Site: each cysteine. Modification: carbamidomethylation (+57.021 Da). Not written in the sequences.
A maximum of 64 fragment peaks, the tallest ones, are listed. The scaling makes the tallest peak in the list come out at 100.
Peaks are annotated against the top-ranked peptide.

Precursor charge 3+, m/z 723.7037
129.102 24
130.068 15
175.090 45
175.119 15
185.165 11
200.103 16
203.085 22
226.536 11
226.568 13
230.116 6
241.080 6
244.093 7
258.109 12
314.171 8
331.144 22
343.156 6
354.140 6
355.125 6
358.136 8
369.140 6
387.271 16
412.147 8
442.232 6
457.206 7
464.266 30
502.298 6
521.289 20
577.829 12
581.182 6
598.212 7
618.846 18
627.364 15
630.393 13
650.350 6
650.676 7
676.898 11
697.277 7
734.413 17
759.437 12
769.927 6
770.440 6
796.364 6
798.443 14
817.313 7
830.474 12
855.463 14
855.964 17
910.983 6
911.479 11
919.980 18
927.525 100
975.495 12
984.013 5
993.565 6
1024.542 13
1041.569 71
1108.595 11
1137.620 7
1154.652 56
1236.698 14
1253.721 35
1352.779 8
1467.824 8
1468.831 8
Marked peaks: a2 = 175.090; y1 = 175.119; int. AQ = 200.103; b2 = 203.085; int. EN = 244.093; int. QE = 258.109; int. DVV = 314.171; b3 = 331.144; int. NGAD = 358.136; y3 = 387.271; y8 2+ = 464.266; y4 = 502.298; y9 2+ = 521.289; y10 2+ = 577.829; y11-NH3 2+ = 618.846; y11 2+ = 627.364; y5 = 630.393; y12 2+ = 676.898; y13 2+ = 734.413; y6 = 759.437; y14 2+ = 769.927; y15 2+ = 798.443; b8 = 817.313; y7 = 830.474; y16 2+ = 855.463; y16 2+ isotope = 855.964; y17-H2O 2+ = 910.983; y17-NH3 2+ = 911.479; y17 2+ = 919.980; y8 = 927.525; y18-NH3 2+ = 975.495; y18 2+ = 984.013; y9-NH3 = 1024.542; y9 = 1041.569; y10-NH3 = 1137.620; y10 = 1154.652; y11-NH3 = 1236.698; y11 = 1253.721; y12 = 1352.779; y13 = 1467.824; y13 isotope = 1468.831
Rank 1: MAQENGADVVINPAEKDLVR (99%)
Modifications: none
Formula: C91H153N27O32S
Monoisotopic mass: 2168.0896 Da
Mass error: -0.1 ppm
Bonds covered: 17 of 19
Protein: Theronine dehydrogenase-like Zn-dependent dehydrogenase (Ferpe_1637, H9UDV2)
Position in protein: 215-234
Measured neutral mass: 2168.089 Da

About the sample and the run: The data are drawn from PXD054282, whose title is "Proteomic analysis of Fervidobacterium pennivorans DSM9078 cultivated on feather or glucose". The sample was taken from Fervidobacterium pennivorans DSM 9078. The sample: strain: DSM 9078; genome: CP003260. The digesting enzyme was trypsin. Instrument used: Orbitrap Exploris 480.